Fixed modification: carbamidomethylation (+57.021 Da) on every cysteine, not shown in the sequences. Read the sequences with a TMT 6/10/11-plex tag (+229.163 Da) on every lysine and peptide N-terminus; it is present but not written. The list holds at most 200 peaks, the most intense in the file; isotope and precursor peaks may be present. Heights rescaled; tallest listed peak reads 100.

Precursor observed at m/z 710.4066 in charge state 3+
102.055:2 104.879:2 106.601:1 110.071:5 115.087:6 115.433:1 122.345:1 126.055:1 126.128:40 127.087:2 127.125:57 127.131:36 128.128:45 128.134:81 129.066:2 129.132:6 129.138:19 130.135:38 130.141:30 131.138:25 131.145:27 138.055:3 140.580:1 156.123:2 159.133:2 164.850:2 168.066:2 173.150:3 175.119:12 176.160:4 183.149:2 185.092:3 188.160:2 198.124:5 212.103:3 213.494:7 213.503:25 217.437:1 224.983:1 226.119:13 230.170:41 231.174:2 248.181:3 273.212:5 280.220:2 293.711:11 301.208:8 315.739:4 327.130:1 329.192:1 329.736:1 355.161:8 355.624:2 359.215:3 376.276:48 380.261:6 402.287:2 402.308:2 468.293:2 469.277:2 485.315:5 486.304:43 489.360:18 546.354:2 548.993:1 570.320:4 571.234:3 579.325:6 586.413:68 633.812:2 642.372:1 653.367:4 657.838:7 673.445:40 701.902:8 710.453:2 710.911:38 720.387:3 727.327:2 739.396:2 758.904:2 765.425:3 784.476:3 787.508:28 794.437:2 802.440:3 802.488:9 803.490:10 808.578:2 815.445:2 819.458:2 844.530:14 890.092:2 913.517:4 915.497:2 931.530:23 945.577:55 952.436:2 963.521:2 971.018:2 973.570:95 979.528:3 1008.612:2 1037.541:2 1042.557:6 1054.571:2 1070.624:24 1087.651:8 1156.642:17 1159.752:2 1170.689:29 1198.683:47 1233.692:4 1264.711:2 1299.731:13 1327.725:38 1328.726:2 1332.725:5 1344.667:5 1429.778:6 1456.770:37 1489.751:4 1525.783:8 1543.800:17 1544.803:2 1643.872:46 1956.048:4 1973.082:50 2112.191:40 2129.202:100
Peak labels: 376.276 is y1 +K; 489.360 is y2 +L; 586.413 is y3 +P; 293.711 is y3++; 673.445 is y4 +S; 802.488 is y5 +E; 931.530 is y6 +E; 1156.642 is y8 +PQ; 329.736 is b2++ +KA; 787.508 is b3 +E; 844.530 is b4 +G; 973.570 is b5 +E; 1070.624 is b6 +P; 1198.683 is b7 +Q; 1327.725 is b8 +E; 1456.770 is b9 +E; 1543.800 is b10 +S; 784.476 is y5-H2O; 913.517 is y6-H2O; 1042.557 is y7-NH3; 1525.783 is b10-H2O; 945.577 is a5; 1170.689 is a7; 1299.731 is a8; 2129.202 is precursor; 185.092 is int SP; 198.124 is int PQ-CO; 226.119 is int PQ; 355.161 is int EPQ; 571.234 is int PQEES; 102.055 is immonium E; 230.170 is whole tag; 126.128 is tag reporter; 127.125 is tag reporter; 127.131 is tag reporter; 128.128 is tag reporter; 128.134 is tag reporter; 129.132 is tag reporter; 129.138 is tag reporter; 130.135 is tag reporter; 130.141 is tag reporter; 131.138 is tag reporter; 131.145 is tag reporter; 231.174 is whole tag 13C; 803.490 is y5 13C; 1328.726 is b8 13C; 1544.803 is b10 13C
Candidate peptides:
1. KAEGEPQEESPLK, 0.95
Modified residues: only the fixed ones
Elemental formula: C85[13C]12H160N19[15N]3O30
Theoretical neutral mass: 2128.1984 Da
Error: -0.2 ppm
Intensity explained: 72%
Protein's organism: Homo sapiens
Measured neutral mass: 2128.198 Da
Order taken from the database: K1-A2

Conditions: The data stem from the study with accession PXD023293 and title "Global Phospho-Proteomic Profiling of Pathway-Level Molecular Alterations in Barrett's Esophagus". The sample was sourced from Homo sapiens. Sample details: material: esophageal biopsy; multiplexed: Barrett's esophagus, paired adjacent normal and non-Barrett's control biopsies. The digestion used trypsin. Instrument: Q Exactive HF-X. Peaks come from MaxQuant's processed lists, in which most multiply charged fragments are given as 1+.